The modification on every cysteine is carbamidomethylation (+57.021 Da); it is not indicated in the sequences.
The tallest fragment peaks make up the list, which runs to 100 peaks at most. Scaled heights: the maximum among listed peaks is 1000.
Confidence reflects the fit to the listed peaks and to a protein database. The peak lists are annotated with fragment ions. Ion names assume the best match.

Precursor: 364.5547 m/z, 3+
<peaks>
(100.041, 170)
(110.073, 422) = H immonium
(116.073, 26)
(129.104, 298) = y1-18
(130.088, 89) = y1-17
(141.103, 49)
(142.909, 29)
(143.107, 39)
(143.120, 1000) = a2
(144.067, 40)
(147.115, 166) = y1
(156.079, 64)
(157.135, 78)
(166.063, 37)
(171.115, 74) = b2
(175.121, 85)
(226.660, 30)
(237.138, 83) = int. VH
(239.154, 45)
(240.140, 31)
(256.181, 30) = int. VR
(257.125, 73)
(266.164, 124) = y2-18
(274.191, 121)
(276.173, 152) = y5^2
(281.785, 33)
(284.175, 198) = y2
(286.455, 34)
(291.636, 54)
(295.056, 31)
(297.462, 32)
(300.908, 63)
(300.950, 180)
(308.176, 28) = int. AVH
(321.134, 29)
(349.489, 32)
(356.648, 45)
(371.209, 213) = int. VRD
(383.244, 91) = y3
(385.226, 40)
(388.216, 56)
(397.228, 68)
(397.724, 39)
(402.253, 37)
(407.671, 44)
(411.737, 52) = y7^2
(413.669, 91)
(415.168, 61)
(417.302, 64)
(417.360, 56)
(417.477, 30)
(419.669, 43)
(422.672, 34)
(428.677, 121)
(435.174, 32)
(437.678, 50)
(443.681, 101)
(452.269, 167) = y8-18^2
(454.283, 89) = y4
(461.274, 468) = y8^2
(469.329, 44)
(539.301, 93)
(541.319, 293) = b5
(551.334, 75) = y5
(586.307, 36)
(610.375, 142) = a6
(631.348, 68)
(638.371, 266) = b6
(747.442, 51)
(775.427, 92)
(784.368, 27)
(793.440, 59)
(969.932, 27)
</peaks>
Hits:
1. GIVRDPAVHK, 0.99
PTMs: none
Formula: C48H82N16O13
Mass error: +16.0 ppm
Intensity explained: 61%
Bonds covered: 7 of 9
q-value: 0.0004
Measured neutral mass: 1090.642 Da
Order not shown by the fragments: G1-I2, R4-D5

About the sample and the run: Sample conditions: material: bacterial cells; medium: meat simulation medium; time: exponential growth phase. Digestion: trypsin. Spectra were recorded on Q Exactive HF-X using HCD fragmentation.